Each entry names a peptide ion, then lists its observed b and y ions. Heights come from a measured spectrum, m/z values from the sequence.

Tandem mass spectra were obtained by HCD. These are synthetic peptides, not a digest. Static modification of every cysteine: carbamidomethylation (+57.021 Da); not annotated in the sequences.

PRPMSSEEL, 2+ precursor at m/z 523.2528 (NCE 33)
132.102 58 y1
254.161 10 b2
261.145 5 y2
351.214 4 b3
457.705 10 b8^2
482.254 14 b4
569.286 17 b5
656.318 27 b6
785.361 100 b7
914.404 86 b8

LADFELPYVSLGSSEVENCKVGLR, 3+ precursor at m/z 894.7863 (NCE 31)
175.119 32 y1
185.128 28 b2
288.203 4 y2
300.155 58 b3
345.224 31 y3
444.293 10 y4
447.224 27 b4
572.388 4 y5
576.266 33 b5
689.350 11 b6
717.854 19 y13^2
732.419 9 y6
774.396 12 y14^2
817.912 32 y15^2
846.461 15 y7
867.446 21 y16^2
948.978 11 y17^2
949.467 10 b8
975.504 21 y8
997.504 100 y18^2
1054.046 19 y19^2
1074.572 14 y9
1118.568 6 y20^2
1203.615 26 y10
1248.651 4 b11
1290.647 23 y11
1377.679 23 y12
1434.701 61 y13
1547.785 15 y14
1634.817 29 y15
1733.885 6 y16

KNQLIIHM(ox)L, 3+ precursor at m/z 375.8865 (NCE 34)
132.102 30 y1
186.106 6 b3^2
243.145 29 b2
279.137 59 y2
299.190 5 b5^2
371.204 100 b3
416.196 94 y3
424.261 6 b7^2
484.288 63 b4
529.280 59 y4
597.372 5 b5
642.364 11 y5
710.456 5 b6

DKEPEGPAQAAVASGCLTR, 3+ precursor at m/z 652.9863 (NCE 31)
175.119 6 y1
244.129 9 b2
276.167 4 y2
347.171 3 y6^2
373.172 12 b3
377.174 4 b7^2
382.690 2 y7^2
389.251 4 y3
412.693 5 b8^2
476.722 14 b9^2
512.241 27 b10^2
547.759 18 b11^2
549.281 7 y4
597.293 9 b12^2
599.267 5 b5
606.303 37 y5
632.812 3 b13^2
656.289 8 b6
676.328 2 b14^2
693.335 74 y6
764.372 100 y7
792.894 3 y16^2
824.378 8 b8
841.396 2 b17^2
863.440 48 y8
934.477 24 y9
952.437 9 b9
1005.515 15 y10
1023.474 9 b10
1094.511 19 b11
1133.573 2 y11
1193.580 2 b12

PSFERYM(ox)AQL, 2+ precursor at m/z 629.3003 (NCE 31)
132.102 27 y1
185.092 100 b2
260.160 31 y2
332.160 12 b3
390.687 12 b6^2
461.203 17 b4
464.205 57 b7^2
499.724 23 b8^2
563.753 41 b9^2
617.304 35 b5
780.367 21 b6
797.397 19 y6
927.403 51 b7
998.440 81 b8
1073.508 56 y8
1126.499 27 b9
1160.541 83 y9

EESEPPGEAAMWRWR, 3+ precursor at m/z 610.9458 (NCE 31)
175.119 2 y1
259.092 5 b2
453.232 21 y6^2
488.750 3 y7^2
581.782 5 y9^2
630.309 35 y10^2
678.835 100 y11^2
743.356 3 y12^2
786.872 20 y13^2
851.394 1 y14^2

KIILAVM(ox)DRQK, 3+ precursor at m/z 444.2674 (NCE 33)
147.113 100 y1
216.140 14 y3^2
242.186 19 b2
275.171 14 y2
347.171 5 y5^2
355.270 5 b3
396.705 14 y6^2
431.272 10 y3
432.224 24 y7^2
488.766 33 y8^2
539.392 14 b5
545.308 38 y9^2
546.299 19 y4
601.850 14 y10^2
792.403 10 y6
863.440 24 y7
976.524 14 y8